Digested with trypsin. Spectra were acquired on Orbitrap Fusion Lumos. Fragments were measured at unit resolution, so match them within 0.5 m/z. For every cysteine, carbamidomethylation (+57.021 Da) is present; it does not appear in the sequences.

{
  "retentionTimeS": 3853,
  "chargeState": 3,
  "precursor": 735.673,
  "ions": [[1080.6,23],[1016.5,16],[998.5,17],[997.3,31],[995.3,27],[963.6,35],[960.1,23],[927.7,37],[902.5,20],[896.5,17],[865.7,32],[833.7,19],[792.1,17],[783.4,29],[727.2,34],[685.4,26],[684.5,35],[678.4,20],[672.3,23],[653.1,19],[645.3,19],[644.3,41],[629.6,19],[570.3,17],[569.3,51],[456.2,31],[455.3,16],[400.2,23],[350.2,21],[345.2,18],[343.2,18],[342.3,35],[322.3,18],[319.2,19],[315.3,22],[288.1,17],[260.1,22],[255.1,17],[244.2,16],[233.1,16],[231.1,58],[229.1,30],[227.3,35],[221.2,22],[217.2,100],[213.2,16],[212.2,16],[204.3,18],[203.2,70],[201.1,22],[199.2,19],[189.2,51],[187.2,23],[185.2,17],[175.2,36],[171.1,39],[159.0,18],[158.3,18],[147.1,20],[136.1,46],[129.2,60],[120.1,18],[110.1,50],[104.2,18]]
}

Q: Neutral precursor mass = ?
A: 2203.997 Da, found by subtracting 1.00728 from the m/z and multiplying the difference by 3.

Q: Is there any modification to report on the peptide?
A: Yes, namely oxidation on M11.

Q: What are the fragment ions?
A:
175.2	y1
319.2	y3
456.2	y4
569.3	y5
684.5	y6
783.4	y7
896.5	y8
997.3	y9
792.1	y14²⁺
865.7	y15²⁺
995.3	y18²⁺
217.2	b2
288.1	b3
345.2	b4
244.2	y2-H2O
963.6	b18-H2O²⁺
189.2	a2
260.1	a3
104.2	M immonium
110.1	H immonium
120.1	F immonium
570.3	y5 iso1

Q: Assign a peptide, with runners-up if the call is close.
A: TDAGMFDVSHM[Oxidation]TIVDLHGSR
How sure: 95%
Other candidates: -

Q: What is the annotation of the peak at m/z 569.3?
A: That's y5 at m/z 569.3, in other words the last 5 residues (LHGSR), charge 1+.

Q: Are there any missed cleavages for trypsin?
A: No, none.

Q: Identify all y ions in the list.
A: y1, y3, y4, y5, y6, y7, y8, y9, y14, y15 and y18.

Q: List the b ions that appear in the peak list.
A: b2, b3 and b4.